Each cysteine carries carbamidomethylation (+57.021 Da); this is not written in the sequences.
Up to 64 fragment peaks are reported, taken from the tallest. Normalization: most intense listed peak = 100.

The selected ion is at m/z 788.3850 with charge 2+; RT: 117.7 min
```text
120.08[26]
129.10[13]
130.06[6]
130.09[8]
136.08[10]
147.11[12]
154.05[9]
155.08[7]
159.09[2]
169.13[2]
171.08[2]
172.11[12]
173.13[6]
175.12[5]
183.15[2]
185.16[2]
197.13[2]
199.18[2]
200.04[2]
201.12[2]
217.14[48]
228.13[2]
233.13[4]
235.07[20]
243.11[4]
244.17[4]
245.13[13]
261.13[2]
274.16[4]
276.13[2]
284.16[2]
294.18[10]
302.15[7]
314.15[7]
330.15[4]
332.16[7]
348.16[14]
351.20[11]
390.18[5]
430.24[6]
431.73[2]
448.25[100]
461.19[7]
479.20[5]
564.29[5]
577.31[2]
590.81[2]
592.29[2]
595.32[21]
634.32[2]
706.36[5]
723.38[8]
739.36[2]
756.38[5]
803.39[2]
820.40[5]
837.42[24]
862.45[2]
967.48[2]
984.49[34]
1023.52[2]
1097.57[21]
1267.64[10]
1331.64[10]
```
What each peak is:
m/z 147.11: y1
m/z 294.18: y2
m/z 351.20: y3
m/z 448.25: y4
m/z 595.32: y5
m/z 723.38: y6
m/z 837.42: y7
m/z 984.49: y8
m/z 1097.57: y9
m/z 1331.64: y11
m/z 245.13: b2
m/z 332.16: b3
m/z 479.20: b4
m/z 592.29: b5
m/z 739.36: b6
m/z 129.10: y1-H2O
m/z 130.09: y1-NH3
m/z 430.24: y4-H2O
m/z 706.36: y6-NH3
m/z 820.40: y7-NH3
m/z 1267.64: y11-CH4SO
m/z 314.15: b3-H2O
m/z 461.19: b4-H2O
m/z 217.14: a2
m/z 564.29: a5
m/z 756.38: prec-CH4SO++
m/z 155.08: PG internal
m/z 173.13: LS-CO internal
m/z 201.12: LS internal
m/z 233.13: M[Oxidation]L-CO internal
m/z 235.07: SM[Oxidation] internal
m/z 243.11: NQ internal
m/z 261.13: M[Oxidation]L internal
m/z 276.13: QF internal
m/z 302.15: FPG internal
m/z 330.15: LSM[Oxidation]-H2O internal
m/z 348.16: LSM[Oxidation] internal
m/z 390.18: FNQ internal
m/z 120.08: immonium F
Potential peptides:
#1 MLSM[Oxidation]LFNQFPGFK (0.99)
Modified residues: oxidation on M4
Molecular formula: C74H110N16O18S2
Bonds covered: 11 of 12
Neutral mass: 1574.755 Da
Order not fixed by the main ion series: M1-L2

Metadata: Origin (species): Homo sapiens. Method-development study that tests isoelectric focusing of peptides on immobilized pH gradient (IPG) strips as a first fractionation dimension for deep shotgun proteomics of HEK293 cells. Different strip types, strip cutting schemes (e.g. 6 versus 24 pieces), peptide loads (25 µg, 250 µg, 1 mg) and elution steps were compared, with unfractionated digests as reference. Sample conditions: run type: fraction series; strain: HEK293; material: cells; dose: 1 mg peptide; fraction: 06. Method used for fragmentation: HCD.